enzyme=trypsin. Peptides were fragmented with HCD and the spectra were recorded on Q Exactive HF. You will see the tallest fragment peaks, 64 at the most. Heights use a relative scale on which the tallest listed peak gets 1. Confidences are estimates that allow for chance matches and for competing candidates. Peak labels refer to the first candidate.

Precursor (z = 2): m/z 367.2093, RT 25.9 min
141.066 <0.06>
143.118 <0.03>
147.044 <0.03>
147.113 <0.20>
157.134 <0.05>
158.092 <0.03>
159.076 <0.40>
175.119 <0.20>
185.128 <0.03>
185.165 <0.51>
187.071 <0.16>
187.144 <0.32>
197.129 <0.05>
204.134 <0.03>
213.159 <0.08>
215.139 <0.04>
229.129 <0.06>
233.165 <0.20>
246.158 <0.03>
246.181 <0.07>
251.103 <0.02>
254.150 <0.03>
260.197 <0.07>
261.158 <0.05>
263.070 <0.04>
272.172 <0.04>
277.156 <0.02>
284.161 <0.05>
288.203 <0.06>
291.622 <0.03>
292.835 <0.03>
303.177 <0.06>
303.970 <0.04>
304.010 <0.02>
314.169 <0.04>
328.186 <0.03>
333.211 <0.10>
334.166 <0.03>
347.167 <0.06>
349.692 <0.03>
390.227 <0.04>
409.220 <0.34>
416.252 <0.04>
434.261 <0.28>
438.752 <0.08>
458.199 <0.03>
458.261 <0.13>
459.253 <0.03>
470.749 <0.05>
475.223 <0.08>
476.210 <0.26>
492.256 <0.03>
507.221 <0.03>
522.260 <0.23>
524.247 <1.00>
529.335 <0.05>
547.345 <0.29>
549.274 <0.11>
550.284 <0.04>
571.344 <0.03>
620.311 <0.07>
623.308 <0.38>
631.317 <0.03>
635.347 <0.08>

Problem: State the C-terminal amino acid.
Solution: Residue: lysine (K).

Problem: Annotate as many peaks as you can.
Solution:
147.113  y1
246.181  y2
333.211  y3
434.261  y4
547.345  y5
187.071  b2
416.252  y4-H2O
529.335  y5-H2O
159.076  a2

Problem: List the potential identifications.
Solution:
* DALTSVK - firm

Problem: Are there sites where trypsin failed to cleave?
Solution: Missed cleavages: none.

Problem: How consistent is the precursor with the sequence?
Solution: Expected m/z 367.2082; deviation +3.1 ppm.

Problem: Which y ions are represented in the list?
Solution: y1, y2, y3, y4 and y5.

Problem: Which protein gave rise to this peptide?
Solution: ADP-ribosylation factor-like protein 6 (ARL6, Q0IIM2), residues 136 to 142.